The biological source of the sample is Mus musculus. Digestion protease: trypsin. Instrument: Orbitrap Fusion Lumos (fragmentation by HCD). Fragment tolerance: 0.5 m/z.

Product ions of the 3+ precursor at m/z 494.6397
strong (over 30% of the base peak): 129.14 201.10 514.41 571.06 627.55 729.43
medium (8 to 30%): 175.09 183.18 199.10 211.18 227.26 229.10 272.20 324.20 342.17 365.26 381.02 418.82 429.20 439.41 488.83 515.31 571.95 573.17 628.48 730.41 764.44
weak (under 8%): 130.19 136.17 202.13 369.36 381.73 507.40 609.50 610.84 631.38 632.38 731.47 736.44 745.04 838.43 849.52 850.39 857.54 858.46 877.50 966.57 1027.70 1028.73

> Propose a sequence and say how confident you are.
EVLLGLKPSEIKR
Confidence: very strong

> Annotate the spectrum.
- 514.41: y9^2
- 571.06: y10^2
- 627.55: y11^2
- 729.43: y6
- 201.10: a2
- 488.83: parent-H2O^3
- 730.41: y6+i
- 229.10: b2
- 381.02: y10^3
- 429.20: y7^2
- 418.82: y11^3
- 175.09: y1
- 324.20: b3-H2O or y8^3
- 365.26: y6^2
- 211.18: b2-H2O
- 342.17: b3
- 632.38: y5
- 857.54: y7
- 736.44: b7-NH3
- 858.46: y7+i
- 1027.70: y9

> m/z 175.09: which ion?
The peak at m/z 175.09 comes from y1, that is, the last residue (R), charge 1+.

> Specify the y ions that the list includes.
y1, y5, y6, y7, y9, y10 and y11.